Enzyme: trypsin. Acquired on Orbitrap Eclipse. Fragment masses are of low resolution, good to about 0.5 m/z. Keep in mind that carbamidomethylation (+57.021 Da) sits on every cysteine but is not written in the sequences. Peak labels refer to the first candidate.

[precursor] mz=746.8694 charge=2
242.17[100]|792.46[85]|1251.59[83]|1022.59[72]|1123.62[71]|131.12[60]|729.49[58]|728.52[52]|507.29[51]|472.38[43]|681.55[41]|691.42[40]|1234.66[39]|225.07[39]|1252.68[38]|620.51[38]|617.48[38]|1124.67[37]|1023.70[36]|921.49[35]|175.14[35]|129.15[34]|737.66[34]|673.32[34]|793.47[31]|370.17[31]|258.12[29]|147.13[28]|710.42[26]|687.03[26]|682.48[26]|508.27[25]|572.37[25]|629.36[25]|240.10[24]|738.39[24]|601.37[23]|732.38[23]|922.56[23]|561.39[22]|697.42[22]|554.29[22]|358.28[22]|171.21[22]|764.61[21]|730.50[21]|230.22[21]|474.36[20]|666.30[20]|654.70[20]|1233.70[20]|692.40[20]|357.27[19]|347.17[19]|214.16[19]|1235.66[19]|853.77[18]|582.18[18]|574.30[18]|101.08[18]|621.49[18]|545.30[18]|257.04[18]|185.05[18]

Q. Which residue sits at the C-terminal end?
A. It is lysine (K).

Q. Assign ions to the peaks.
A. y1-H2O+ (129.15); y1+ (147.13); a2+ (214.16); b2+ (242.17); y2-H2O+ (258.12); y3+ (347.17); b3+ (370.17); y4+ (507.29); b5-H2O+ (554.29); b5+ (572.37); y5+ (620.51); y5+ M+1 (621.49); y6+ (691.42); y6+ M+1 (692.40); parent-H2O++ (737.66); y7+ (792.46); y7+ M+1 (793.47); y8+ (921.49); y8+ M+1 (922.56); y9+ (1022.59); y9+ M+1 (1023.70); y10+ (1123.62); y10+ M+1 (1124.67); y11-H2O+ (1233.70); y11+ (1251.59); y11+ M+1 (1252.68)

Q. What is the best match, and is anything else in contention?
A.
- LQQTTETALCAEK | 0.99

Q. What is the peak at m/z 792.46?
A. m/z 792.46: y7+, the last 7 residues (TALCAEK), charge 1+.

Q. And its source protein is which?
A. DEAD/DEAH box helicase domain-containing protein (TGME49_309570, A0A125YHN4), residues 339 to 351.